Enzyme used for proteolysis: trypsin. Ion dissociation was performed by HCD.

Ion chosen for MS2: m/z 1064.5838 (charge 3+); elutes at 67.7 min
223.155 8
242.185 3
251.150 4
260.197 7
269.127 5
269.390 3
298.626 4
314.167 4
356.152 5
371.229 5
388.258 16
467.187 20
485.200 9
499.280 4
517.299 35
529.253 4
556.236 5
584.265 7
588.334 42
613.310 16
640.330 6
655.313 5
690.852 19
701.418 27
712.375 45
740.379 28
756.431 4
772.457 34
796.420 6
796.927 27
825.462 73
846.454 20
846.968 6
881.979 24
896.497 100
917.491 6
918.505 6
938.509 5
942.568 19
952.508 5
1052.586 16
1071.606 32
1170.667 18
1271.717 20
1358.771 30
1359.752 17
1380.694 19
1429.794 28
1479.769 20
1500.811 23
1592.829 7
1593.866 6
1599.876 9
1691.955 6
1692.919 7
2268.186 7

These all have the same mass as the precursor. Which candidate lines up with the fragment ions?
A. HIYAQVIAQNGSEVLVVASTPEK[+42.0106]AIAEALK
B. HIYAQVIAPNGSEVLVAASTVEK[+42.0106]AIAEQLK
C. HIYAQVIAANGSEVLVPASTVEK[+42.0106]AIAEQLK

B = HIYAQVIAPNGSEVLVAASTVEK[+42.0106]AIAEQLK. Series b and y, matched ions: 6 for A, 28 for B and 19 for C.

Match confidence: 90%
Marked peaks:
* 260.197 = y2
* 388.258 = y3
* 517.299 = y4
* 588.334 = y5
* 701.418 = y6
* 772.457 = y7
* 942.568 = y8
* 1071.606 = y9
* 1170.667 = y10
* 1271.717 = y11
* 1358.771 = y12
* 1429.794 = y13
* 1500.811 = y14
* 1599.876 = y15
* 251.150 = b2
* 613.310 = b5
* 712.375 = b6
* 825.462 = b7
* 896.497 = b8
* 1380.694 = b13
* 690.852 = b13^2
* 1479.769 = b14
* 740.379 = b14^2
* 1592.829 = b15
* 796.927 = b15^2
* 846.454 = b16^2
* 881.979 = b17^2
* 917.491 = b18^2
* 242.185 = y2-18
* 371.229 = y3-17
* 499.280 = y4-18
* 952.508 = b19-17^2
* 223.155 = a2
* 269.127 = int(PNG)
* 485.200 = int(PNGSE)
* 584.265 = int(PNGSEV)